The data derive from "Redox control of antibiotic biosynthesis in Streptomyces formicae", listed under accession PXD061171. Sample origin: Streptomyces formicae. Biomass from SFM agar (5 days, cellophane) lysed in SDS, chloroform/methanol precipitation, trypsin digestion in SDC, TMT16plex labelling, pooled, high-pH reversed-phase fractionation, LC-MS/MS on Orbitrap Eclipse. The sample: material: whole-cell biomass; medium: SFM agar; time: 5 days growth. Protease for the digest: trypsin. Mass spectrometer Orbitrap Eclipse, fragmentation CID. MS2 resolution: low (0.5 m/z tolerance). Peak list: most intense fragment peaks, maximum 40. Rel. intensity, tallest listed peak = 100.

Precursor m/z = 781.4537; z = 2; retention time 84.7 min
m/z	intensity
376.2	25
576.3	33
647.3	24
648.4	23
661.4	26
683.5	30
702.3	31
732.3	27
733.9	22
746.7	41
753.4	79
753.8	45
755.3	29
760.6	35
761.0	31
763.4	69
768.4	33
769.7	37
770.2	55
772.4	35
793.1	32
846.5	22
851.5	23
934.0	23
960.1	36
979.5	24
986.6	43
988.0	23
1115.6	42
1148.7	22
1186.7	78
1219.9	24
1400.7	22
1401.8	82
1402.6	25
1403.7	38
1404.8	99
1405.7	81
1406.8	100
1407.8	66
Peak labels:
768.4,y8
986.6,y10 +AF
1115.6,y11 +E
1186.7,y12 +A
376.2,b1 +[+304.2071]-A
576.3,b3 +AE
647.3,b4 +A
851.5,b6 +FG
1148.7,b9 +LLA
1219.9,b10 +A
772.4,precursor-H2O++
Peptide: [+304.2071]-AAEAFGLLAAPAR (99%)
Calculated mass: 1560.8949 Da | Precursor error: -1.3 ppm | Intensity explained: 23% | Protein's organism: Streptomyces formicae | Precursor neutral mass: 1560.893 Da